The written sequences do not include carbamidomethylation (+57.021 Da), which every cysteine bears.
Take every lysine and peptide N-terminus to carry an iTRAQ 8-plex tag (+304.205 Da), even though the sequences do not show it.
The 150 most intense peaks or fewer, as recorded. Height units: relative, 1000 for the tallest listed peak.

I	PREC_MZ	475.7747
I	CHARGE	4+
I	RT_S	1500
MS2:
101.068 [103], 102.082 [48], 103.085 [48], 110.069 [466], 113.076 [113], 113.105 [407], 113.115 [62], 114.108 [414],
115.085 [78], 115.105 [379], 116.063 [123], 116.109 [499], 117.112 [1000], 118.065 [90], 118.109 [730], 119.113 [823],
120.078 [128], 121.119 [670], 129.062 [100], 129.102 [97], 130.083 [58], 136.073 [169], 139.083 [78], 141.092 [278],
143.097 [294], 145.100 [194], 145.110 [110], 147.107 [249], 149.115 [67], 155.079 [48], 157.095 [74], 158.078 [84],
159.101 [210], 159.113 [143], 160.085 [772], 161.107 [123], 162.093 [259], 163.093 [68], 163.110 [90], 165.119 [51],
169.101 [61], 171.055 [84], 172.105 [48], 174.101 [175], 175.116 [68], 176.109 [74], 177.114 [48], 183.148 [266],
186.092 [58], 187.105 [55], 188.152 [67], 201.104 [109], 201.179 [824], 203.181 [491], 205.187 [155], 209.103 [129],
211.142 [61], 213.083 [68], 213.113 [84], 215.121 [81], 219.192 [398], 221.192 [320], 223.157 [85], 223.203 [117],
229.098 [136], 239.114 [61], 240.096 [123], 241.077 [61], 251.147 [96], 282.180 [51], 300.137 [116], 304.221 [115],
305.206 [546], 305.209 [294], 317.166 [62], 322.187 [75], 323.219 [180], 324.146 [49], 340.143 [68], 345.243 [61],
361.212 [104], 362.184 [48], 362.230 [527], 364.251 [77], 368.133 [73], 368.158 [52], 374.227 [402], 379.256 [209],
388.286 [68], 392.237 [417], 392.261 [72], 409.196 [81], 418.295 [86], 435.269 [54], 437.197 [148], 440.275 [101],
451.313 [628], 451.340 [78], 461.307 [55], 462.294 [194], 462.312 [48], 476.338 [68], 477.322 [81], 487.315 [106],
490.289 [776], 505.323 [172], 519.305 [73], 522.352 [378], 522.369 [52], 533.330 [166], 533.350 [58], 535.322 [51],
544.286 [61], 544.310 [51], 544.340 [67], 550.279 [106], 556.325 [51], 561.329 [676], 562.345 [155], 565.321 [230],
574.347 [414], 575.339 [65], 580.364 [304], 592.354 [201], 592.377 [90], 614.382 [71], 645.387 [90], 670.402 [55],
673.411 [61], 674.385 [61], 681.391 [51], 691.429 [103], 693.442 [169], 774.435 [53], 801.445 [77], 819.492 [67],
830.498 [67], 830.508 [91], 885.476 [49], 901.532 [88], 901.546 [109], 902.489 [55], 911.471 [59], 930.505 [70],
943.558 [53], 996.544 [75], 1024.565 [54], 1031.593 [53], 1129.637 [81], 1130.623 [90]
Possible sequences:
1) GQAPLPMAHIEK - near certain
Modified residues: only the fixed ones; Formula: C71[13C]14H142N22[15N]2O22S; Precursor mass error: -8.7 ppm; Explained intensity: 40%; Cleavages seen: 9 of 11; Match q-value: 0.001; Species: Mus musculus; Order not shown by the fragments: P4-L5, P6-M7
Assigned peaks: 117.112: tag reporter, 119.113: tag reporter, 490.289: b2, 118.109: tag reporter, 561.329: b3, 121.119: tag reporter, 451.313: y1, 362.230: b1, 116.109: tag reporter, 110.069: imm(H), 114.108: tag reporter, 113.105: tag reporter, 115.105: tag reporter, 580.364: y2, 565.321: y7++, 462.294: a2, 693.442: y3, 533.330: a3, 562.345: y2-H2O, 437.197: int PMAH, 300.137: int PMA, 901.546: y5, 550.279: int PMAHI, 830.508: y4, 1129.637: y7, 322.187: int AHI, 340.143: int MAH, 113.115: tag reporter, 670.402: y9++, 282.180: int APL, 544.310: b3-NH3, 556.325: y7-H2O++

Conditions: The sample was prepared from Mus musculus. Conditions of this sample: material: cultured fibroblast cells; time: 24 h treatment; medium: DMEM with 10% fetal bovine serum; mixed in run: normal NIH-3T3 and Ras-transformed NIH-3T3 cells treated with vehicle (DMSO), geldanamycin, PU-H71 or pochoxime A. Digestion of the proteins employed trypsin. Measurements were performed with TripleTOF 5600 as the instrument.